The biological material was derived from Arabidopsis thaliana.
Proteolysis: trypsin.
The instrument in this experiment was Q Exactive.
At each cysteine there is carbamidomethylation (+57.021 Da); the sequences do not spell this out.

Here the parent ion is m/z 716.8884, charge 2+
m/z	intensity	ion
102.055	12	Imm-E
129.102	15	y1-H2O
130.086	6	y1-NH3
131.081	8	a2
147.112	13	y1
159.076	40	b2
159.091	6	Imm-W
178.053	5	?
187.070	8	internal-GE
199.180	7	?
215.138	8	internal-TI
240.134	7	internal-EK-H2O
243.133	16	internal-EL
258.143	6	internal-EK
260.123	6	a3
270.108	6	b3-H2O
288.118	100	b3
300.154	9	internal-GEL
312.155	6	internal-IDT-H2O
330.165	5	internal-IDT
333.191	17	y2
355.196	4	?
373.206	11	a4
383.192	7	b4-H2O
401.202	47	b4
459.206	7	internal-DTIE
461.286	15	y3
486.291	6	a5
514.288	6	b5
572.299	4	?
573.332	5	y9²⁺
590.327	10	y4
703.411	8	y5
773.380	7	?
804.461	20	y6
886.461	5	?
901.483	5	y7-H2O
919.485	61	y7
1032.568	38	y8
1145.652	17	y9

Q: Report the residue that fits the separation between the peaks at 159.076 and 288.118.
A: They sit 129.042 apart, and that matches glutamate (E) (residue mass 129.043).

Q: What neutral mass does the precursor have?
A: M = (m/z − 1.00728) × 2 = 1431.762 Da.

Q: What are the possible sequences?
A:
  TGELIDTIEKWK (very strong, 99%)